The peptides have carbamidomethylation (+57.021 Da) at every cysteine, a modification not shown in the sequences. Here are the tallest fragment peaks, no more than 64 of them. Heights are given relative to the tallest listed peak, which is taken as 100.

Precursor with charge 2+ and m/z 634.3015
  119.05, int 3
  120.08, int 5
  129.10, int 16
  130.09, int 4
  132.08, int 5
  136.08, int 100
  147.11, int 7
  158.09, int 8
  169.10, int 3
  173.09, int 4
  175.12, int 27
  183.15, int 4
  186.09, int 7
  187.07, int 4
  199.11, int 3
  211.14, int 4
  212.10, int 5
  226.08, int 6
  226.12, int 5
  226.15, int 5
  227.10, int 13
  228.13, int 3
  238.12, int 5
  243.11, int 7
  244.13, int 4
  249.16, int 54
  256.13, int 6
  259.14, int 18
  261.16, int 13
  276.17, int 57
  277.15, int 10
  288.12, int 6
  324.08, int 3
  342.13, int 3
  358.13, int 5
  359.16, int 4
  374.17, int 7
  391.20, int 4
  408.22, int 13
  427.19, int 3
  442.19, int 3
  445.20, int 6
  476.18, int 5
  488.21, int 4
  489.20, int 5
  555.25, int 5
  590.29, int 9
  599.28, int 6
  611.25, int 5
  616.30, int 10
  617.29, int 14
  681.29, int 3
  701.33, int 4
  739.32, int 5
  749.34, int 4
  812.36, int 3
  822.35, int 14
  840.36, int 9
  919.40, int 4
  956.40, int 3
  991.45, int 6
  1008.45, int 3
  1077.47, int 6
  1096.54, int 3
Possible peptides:
1) YLNQDPEFNK - 99%
Mods: none
Molecular formula: C57H82N14O19
Precursor error: +0.3 ppm
Share of listed intensity explained: 52%
Backbone bonds with an ion: 6 of 9
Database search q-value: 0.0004
Order taken from the database: Y1-L2, D5-E7
Peak assignments: 120.08 [immonium F]; 129.10 [y(1)-18]; 130.09 [y(1)-17]; 136.08 [immonium Y]; 147.11 [y(1)]; 199.11 [internal PE-28]; 227.10 [internal PE]; 228.13 [internal LN]; 243.11 [internal NQ]; 244.13 [y(2)-17]; 249.16 [a(2)]; 261.16 [y(2)]; 277.15 [b(2)]; 342.13 [internal DPE]; 358.13 [internal NQD]; 374.17 [b(3)-17]; 391.20 [b(3)]; 408.22 [y(3)]; 488.21 [internal PEFN]; 489.20 [internal DPEF]; 616.30 [y(5)-18]; 617.29 [y(5)-17]; 749.34 [y(6)]; 991.45 [y(8)]

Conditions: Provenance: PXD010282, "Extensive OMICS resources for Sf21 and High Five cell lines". Organisms in this study: Spodoptera frugiperda and Trichoplusia ni. The sample: strain: Sf21; material: cells; extract: tryptic peptides, high pH reversed-phase prefractionated; method: MaxQuant Andromeda peak list, HCD FTMS. Protease: trypsin. Multiply charged fragments may be listed at their singly charged m/z, since the data were charge-deconvoluted.